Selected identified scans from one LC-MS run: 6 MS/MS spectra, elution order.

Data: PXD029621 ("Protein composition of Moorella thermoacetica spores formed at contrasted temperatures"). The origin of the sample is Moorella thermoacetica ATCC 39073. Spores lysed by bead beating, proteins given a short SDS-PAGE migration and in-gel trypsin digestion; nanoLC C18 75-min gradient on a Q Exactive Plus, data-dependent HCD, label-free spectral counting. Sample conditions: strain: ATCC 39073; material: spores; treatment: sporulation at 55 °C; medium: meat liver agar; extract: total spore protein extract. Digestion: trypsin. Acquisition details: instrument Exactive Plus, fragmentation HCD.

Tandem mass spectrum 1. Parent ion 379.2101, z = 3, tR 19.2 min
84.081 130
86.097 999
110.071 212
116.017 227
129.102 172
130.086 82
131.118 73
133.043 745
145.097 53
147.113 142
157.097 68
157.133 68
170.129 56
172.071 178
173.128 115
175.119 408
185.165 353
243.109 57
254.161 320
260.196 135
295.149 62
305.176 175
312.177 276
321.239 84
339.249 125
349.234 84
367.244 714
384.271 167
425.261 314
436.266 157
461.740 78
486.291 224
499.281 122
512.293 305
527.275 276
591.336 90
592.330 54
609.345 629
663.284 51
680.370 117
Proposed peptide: RPIC(+57.02)PSLHR
Posterior probability: 99%
Peaks accounted for: 86.097 -> imm(L/I) | 110.071 -> imm(H) | 133.043 -> imm(C(cam)) | 175.119 -> y_1 | 254.161 -> b_2 | 295.149 -> y_2-NH3 | 305.176 -> y_5²⁺ | 312.177 -> y_2 | 339.249 -> a_3 | 349.234 -> b_3-H2O | 367.244 -> b_3 | 425.261 -> y_3 | 499.281 -> a_4 | 512.293 -> y_4 | 527.275 -> b_4 | 591.336 -> y_5-H2O | 609.345 -> y_5

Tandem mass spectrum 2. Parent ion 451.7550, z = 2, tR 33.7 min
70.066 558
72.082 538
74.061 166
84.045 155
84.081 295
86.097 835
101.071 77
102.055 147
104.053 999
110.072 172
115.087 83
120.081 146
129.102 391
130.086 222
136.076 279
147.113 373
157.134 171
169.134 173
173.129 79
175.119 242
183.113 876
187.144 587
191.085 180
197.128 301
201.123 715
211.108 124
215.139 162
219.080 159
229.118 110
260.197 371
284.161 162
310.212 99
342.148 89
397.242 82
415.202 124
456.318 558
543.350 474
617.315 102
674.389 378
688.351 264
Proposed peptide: EVMSPVIK
Posterior probability: 99%
Peaks accounted for: 70.066 -> imm(P) | 72.082 -> imm(V) | 84.045 -> imm(E-H2O) | 84.081 -> imm(K-NH3) | 86.097 -> imm(L/I) | 102.055 -> a_1 | 104.053 -> imm(M) | 129.102 -> y_1-H2O | 130.086 -> y_1-NH3 | 147.113 -> y_1 | 169.134 -> int PV-CO | 191.085 -> int MS-CO | 197.128 -> int PV | 201.123 -> a_2 | 211.108 -> b_2-H2O | 219.080 -> int MS | 229.118 -> b_2 | 260.197 -> y_2 | 284.161 -> int SPV | 310.212 -> int PVI | 342.148 -> b_3-H2O | 397.242 -> int SPVI | 415.202 -> int VMSP | 456.318 -> y_4 | 543.350 -> y_5 | 674.389 -> y_6

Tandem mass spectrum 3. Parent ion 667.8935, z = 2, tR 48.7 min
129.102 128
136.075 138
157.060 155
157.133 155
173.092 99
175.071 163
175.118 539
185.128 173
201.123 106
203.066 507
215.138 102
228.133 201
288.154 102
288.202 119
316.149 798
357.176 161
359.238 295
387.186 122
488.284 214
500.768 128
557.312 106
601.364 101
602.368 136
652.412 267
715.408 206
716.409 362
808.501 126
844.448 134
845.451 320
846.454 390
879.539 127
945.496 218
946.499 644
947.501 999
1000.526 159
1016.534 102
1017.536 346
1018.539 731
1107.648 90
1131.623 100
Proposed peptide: VQEVAGVPVLPAR
Posterior probability: 99%
Peaks accounted for: 175.118 -> y_1 | 228.133 -> b_2 | 357.176 -> b_3 | 652.412 -> y_6 | 808.501 -> y_8 | 879.539 -> y_9 | 1107.648 -> y_11
Likely interfering peptide: SDLATENLEALR, 2+, precursor 666.34. Ions: 203.066 -> b_2 | 288.202 -> y_2 | 316.149 -> b_3 | 359.238 -> y_3 | 387.186 -> b_4 | 488.284 -> y_4 | 601.364 -> y_5 | 715.408 -> y_6 | 844.448 -> y_7 | 945.496 -> y_8 | 1016.534 -> y_9

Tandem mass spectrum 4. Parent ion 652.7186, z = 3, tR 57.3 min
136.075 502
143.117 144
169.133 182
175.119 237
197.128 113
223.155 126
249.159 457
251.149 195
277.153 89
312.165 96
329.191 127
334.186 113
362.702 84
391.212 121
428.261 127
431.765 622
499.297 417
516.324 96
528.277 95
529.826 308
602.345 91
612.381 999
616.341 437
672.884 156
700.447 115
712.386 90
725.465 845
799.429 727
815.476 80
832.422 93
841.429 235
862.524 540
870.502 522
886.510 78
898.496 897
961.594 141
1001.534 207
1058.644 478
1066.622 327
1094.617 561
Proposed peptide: RLEELTGVPVHLIAVGPR
Posterior probability: 99%
Peaks accounted for: 169.133 -> int VP-CO | 175.119 -> y_1 | 197.128 -> int VP | 223.155 -> int HL-CO | 251.149 -> int HL | 312.165 -> y_3-NH3 | 329.191 -> y_3 | 334.186 -> int PVH | 362.702 -> b_6-H2O²⁺ | 391.212 -> b_7-H2O²⁺ | 428.261 -> y_4 | 431.765 -> y_8²⁺ | 499.297 -> y_5 | 528.277 -> b_4 | 529.826 -> y_10²⁺ | 612.381 -> y_6 | 616.341 -> b_11²⁺ | 672.884 -> b_12²⁺ | 725.465 -> y_7 | 799.429 -> b_7 | 862.524 -> y_8 | 870.502 -> a_8 | 898.496 -> b_8 | 961.594 -> y_9 | 1058.644 -> y_10 | 1066.622 -> a_10 | 1094.617 -> b_10
Likely interfering peptide: YIEEFFKDADALNVKR, 3+, precursor 653.34. Ions: 277.153 -> b_2 | 516.324 -> y_4 | 700.447 -> y_6 | 815.476 -> y_7 | 886.510 -> y_8 | 1001.534 -> y_9

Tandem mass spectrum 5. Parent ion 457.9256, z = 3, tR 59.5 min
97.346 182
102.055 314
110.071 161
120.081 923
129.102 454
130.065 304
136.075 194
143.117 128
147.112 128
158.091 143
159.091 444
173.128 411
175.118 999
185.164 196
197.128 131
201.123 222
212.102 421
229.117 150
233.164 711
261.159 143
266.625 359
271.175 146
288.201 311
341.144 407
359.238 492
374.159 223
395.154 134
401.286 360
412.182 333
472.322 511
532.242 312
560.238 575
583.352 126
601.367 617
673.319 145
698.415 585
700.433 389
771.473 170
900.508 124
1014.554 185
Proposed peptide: FIPNEAVEIAIR
Posterior probability: 99%
Peaks accounted for: 102.055 -> imm(E) | 120.081 -> imm(F) | 158.091 -> y_1-NH3 | 175.118 -> y_1 | 201.123 -> int VE-CO | 212.102 -> int PN | 229.117 -> int VE | 233.164 -> a_2 | 261.159 -> b_2 | 271.175 -> y_2-NH3 | 288.201 -> y_2 | 341.144 -> int PNE | 359.238 -> y_3 | 412.182 -> int PNEA | 472.322 -> y_4 | 583.352 -> y_5-H2O | 601.367 -> y_5 | 700.433 -> y_6 | 771.473 -> y_7 | 900.508 -> y_8 | 1014.554 -> y_9

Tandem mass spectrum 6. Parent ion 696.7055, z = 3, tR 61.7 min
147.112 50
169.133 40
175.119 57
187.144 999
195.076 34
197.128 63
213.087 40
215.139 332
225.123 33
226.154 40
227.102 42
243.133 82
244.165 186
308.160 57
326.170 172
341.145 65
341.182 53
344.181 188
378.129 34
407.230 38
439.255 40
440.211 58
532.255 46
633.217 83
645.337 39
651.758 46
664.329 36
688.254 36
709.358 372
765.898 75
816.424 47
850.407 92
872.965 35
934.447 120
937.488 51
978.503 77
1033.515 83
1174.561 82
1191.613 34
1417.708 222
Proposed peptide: TIELTLPENVKWEQYPK
Posterior probability: 99%
Peaks accounted for: 147.112 -> y_1 | 187.144 -> a_2 | 197.128 -> b_2-H2O | 215.139 -> b_2 | 225.123 -> int IE-H2O | 226.154 -> y_2-H2O | 227.102 -> int PE | 243.133 -> int IE | 244.165 -> y_2 | 326.170 -> b_3-H2O | 341.145 -> int PEN | 344.181 -> b_3 | 407.230 -> y_3 | 439.255 -> b_4-H2O | 440.211 -> int PENV | 664.329 -> y_5 | 709.358 -> y_11²⁺ | 765.898 -> y_12²⁺ | 816.424 -> y_13²⁺ | 850.407 -> y_6 | 872.965 -> y_14²⁺ | 937.488 -> y_15²⁺ | 978.503 -> y_7 | 1191.613 -> y_9 | 1417.708 -> y_11